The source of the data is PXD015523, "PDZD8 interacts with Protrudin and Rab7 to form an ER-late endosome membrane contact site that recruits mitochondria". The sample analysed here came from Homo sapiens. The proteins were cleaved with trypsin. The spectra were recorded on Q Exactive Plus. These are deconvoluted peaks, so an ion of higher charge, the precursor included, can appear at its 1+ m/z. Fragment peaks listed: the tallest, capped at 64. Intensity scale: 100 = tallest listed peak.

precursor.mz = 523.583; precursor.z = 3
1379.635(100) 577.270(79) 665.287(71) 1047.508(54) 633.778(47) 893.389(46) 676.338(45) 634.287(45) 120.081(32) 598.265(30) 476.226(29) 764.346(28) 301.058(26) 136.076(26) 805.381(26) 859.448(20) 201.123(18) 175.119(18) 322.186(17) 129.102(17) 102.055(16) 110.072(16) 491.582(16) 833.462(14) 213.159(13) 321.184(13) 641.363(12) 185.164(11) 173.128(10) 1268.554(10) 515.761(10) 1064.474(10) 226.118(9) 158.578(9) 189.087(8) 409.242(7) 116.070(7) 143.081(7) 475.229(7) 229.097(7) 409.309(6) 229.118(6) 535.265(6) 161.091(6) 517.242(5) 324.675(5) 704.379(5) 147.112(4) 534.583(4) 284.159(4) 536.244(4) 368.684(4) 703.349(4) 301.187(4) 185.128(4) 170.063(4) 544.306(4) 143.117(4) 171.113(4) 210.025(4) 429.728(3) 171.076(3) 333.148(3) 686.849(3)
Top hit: YRTDEVEVTWRD - high
Mods: none
Formula: C68H101N19O24
Matched intensity: 35%
Backbone bonds with an ion: 7 of 11
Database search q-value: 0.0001
Protein: tRNA N6-adenosine threonylcarbamoyltransferase (OSGEP, Q9NPF4)
Position in protein: 324-335
Observed mass: 1567.727 Da
Order taken from the database: R2-D4, W10-D12
Peaks accounted for:
* 102.055 = imm E
* 136.076 = imm Y
* 333.148 = b5²⁺
* 476.226 = y3
* 517.242 = y8²⁺
* 536.244 = b4
* 577.270 = y4
* 665.287 = b5
* 676.338 = y5
* 703.349 = y11²⁺
* 764.346 = b6
* 805.381 = y6
* 893.389 = b7